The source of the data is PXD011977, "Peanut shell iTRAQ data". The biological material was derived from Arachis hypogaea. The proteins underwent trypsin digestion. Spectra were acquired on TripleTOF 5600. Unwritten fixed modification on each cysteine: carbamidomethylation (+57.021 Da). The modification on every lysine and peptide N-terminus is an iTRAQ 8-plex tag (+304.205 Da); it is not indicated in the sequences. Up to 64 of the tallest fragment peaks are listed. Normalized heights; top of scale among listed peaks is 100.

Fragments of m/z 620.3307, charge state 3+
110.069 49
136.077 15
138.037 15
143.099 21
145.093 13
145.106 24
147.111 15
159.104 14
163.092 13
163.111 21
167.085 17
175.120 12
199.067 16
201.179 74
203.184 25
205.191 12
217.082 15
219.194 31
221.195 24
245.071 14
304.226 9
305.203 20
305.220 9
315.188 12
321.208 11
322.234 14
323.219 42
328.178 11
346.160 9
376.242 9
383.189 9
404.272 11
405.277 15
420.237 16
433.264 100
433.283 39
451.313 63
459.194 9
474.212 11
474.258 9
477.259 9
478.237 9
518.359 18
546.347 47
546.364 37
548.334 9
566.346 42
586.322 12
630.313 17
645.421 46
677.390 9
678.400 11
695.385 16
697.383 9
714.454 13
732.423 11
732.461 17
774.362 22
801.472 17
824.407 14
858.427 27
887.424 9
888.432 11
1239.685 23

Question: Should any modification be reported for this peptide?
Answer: None to report.

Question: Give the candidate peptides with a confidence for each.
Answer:
1. QIVSSTDEEDK (almost certain, 99%)

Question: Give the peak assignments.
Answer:
a1	405.277
b1	433.264
y1	451.313
a2	518.359
b2	546.347
y2-18	548.334
y2	566.346
b3	645.421
y3-18	677.390
y3	695.385
b4-18	714.454
b4	732.461
b5-18	801.472

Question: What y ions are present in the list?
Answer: y1, y2 and y3.

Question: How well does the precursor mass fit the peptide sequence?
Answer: Expected m/z 620.3333; deviation -4.2 ppm.

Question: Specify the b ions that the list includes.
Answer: b1, b2, b3 and b4.